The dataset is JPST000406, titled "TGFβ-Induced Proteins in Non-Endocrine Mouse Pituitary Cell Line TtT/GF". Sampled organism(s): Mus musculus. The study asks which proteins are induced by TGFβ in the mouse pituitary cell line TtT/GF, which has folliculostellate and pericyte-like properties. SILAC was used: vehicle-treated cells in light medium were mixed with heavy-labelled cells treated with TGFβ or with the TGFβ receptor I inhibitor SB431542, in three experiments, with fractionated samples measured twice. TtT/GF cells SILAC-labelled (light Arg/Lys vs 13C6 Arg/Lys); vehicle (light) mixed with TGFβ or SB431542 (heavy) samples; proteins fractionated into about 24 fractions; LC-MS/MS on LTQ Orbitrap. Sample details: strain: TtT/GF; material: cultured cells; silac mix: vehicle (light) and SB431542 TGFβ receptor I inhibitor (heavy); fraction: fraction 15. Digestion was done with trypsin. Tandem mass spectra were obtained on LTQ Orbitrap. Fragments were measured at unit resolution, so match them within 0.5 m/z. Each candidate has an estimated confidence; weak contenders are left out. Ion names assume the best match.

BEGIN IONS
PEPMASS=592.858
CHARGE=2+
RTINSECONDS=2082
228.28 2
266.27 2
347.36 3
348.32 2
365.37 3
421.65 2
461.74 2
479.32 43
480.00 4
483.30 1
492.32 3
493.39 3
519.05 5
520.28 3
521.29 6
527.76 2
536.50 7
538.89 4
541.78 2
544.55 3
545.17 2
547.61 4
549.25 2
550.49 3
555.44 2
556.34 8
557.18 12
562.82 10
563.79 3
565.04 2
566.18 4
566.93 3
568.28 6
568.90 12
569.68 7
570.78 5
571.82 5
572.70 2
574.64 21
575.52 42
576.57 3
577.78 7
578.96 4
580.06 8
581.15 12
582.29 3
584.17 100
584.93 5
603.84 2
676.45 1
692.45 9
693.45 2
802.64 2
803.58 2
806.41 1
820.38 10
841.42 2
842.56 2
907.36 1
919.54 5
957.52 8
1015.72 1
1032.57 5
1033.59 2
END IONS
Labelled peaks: 492.32 y4, 692.45 y6, 820.38 y7, 957.52 y8, 479.32 y8 2+, 493.39 b4, 806.41 b7, 919.54 b8, 1032.57 b9, 584.17 parent-H2O 2+, 1033.59 b9 iso1
Proposed peptide: LNHQAELLLK(+6.02)
Confidence: very high
Elemental formula: C47[13C]6H91N15O15 | Monoisotopic mass: 1183.7020 Da | Explained intensity: 41% | Bond coverage: 7 of 9 | From protein: Dystonin (Dst, Q91ZU6) | Precursor neutral mass: 1183.701 Da